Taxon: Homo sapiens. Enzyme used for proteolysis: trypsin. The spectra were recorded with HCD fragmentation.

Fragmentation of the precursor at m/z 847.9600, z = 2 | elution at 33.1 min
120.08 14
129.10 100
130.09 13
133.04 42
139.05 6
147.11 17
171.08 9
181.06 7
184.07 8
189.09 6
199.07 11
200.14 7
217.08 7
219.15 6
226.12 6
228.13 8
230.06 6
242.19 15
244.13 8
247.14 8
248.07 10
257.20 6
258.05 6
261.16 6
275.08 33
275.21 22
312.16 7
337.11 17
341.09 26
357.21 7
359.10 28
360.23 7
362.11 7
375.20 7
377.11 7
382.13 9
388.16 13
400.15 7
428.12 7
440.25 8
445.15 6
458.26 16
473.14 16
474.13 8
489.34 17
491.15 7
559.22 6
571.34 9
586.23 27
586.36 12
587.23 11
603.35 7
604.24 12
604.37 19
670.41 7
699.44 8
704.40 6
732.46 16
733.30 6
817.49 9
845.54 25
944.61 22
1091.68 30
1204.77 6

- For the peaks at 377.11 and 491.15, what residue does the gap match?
  The gap amounts to 114.04; the matching residue is asparagine (N) at residue mass 114.04.

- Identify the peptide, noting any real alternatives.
  #1 ESC(+57.02)NLFVLKDTLKK (0.99)

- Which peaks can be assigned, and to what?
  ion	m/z
y1	147.11
y2	275.21
y4	489.34
y5	604.37
y6	732.46
y7	845.54
y8	944.61
y9	1091.68
y10	1204.77
b2	217.08
b3	377.11
b4	491.15
b5	604.24
y1-H2O	129.10
y1-NH3	130.09
y2-H2O	257.20
y5-H2O	586.36
b2-H2O	199.07
b3-H2O	359.10
b4-H2O	473.14
b4-NH3	474.13
b5-H2O	586.23
b6-H2O	733.30
a2	189.09
internal-NL-CO	200.14
internal-FV-CO	219.15
internal-NL	228.13
internal-SC(+57.02)-H2O	230.06
internal-LK	242.19
internal-KD	244.13
internal-FV	247.14
internal-SC(+57.02)	248.07
internal-LF	261.16
internal-C(+57.02)N	275.08
internal-LKD	357.21
internal-LFV	360.23
internal-SC(+57.02)N	362.11
internal-NLF	375.20
internal-C(+57.02)NL	388.16
internal-LKDT	458.26
imm F	120.08
imm C(cam)	133.04

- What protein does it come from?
  72 kDa type IV collagenase (MMP2, P08253), residues 63 to 76.